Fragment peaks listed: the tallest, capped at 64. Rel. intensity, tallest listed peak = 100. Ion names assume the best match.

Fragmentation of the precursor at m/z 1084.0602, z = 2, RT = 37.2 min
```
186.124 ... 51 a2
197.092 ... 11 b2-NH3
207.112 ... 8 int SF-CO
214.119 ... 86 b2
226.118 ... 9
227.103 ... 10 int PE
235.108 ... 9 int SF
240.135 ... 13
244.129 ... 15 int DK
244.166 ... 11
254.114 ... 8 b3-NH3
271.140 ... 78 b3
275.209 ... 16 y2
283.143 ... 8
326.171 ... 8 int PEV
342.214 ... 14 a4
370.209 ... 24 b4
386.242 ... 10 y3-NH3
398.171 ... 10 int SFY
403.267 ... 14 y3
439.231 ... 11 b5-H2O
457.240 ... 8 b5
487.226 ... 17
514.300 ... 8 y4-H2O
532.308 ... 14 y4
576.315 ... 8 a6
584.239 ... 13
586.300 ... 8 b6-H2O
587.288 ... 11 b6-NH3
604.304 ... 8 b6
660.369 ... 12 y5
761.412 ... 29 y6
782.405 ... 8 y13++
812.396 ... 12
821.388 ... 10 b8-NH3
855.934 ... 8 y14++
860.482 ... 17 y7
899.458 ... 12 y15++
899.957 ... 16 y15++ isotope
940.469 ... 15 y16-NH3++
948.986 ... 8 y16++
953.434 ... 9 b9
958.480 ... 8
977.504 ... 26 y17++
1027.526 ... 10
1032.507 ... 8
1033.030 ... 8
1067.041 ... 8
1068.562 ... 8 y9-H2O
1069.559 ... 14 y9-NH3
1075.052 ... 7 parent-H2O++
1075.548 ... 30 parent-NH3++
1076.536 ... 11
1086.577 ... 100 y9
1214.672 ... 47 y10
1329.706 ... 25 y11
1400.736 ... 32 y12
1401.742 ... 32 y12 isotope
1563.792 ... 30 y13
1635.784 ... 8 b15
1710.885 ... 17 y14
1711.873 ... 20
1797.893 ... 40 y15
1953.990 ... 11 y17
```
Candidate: NVGVSFYADKPEVTQEQKK
How sure: 99%
Alternatives: none close
Calculated monoisotopic mass: 2166.0957 Da; Share of listed intensity explained: 87%; Bonds covered: 15 of 18; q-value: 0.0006; Precursor neutral mass: 2166.106 Da; Residues the ladder does not order: N1-V2, P11-E12

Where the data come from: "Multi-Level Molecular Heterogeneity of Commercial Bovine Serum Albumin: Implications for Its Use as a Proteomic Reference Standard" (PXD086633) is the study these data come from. Sample source (organism): Bos taurus. The sample: material: commercial serum albumin preparation; commercial source: Sigma-Aldrich; extract: reduced, carbamidomethylated, trypsin digest. Enzyme: trypsin. The peptide ions were fragmented by HCD; the mass spectrometer was Q Exactive.